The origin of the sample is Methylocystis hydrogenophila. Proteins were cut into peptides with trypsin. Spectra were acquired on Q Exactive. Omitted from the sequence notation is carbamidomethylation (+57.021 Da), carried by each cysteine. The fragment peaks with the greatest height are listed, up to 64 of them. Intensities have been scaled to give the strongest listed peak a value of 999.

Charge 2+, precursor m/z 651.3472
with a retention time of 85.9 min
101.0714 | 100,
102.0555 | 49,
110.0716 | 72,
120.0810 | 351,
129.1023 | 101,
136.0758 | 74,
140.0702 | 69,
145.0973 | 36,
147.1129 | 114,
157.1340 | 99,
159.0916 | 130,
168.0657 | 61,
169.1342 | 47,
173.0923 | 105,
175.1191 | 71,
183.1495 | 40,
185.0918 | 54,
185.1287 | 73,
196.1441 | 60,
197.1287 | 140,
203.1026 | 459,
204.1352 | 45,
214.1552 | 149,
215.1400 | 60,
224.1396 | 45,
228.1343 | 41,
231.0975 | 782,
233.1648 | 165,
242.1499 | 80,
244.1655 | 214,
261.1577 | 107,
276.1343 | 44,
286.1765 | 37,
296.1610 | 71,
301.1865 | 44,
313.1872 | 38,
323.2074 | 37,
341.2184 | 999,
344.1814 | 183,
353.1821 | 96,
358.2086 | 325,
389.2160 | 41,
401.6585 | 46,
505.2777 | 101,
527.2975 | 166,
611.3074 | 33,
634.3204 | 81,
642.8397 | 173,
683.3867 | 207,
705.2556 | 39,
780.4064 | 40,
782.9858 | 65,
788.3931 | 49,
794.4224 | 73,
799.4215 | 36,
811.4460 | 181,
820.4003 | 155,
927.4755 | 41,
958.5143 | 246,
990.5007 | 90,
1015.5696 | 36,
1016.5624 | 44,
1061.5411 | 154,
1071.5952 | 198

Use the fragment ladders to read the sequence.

With m/z 651.3472 and charge 2+, the precursor has a neutral mass of 1300.680 Da.

Series: y; read from: C-terminus; start: water plus a proton (19.018):
y1 147.1129: +128.0951 = K
y2 244.1655: +97.0526 = P
y3 341.2184: +97.0529 = P
y4 527.2975: +186.0791 = W
y(n) 683.3867: +156.0892 = a gap that could be R, or G + V
y(n) 811.4460: +128.0593 = Q
y(n) 958.5143: +147.0683 = F
y(n) 1071.5952: +113.0809 = L/I
From the last y ion to the intact peptide (MH+): 230.09 = a gap that could be E + T, or M + V

With a proton (1.007) as the starting point, the b ladder from the N-terminus reads:
b2 231.0975: +230.0902 = a gap that could be E + T, or M + V
b3 344.1814: +113.0839 = L/I

So far the sequence reads [gap 230.0902]LFQ[gap 156.0892]WPPK, with masses in place of the unread parts. Leu and Ile weigh the same, so both are written L.

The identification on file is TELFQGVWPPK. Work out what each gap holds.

230.0902 Da is TE, whose residues add up to 230.090.
156.0892 Da is GV, whose residues add up to 156.090.
The peptide's calculated mass is 1300.682 Da.

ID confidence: near certain
Matched peaks:
101.0714	immonium Q
102.0555	immonium E
120.0810	immonium F
129.1023	y1-H2O
147.1129	y1
159.0916	immonium W
203.1026	a2
231.0975	b2
233.1648	internal-LF-CO
244.1655	y2
261.1577	internal-LF
276.1343	internal-FQ
323.2074	y3-H2O
341.2184	y3
344.1814	b3
389.2160	internal-LFQ
527.2975	y4
642.8397	prec-NH3²⁺
683.3867	y6
794.4224	y7-NH3
811.4460	y7
958.5143	y8
1071.5952	y9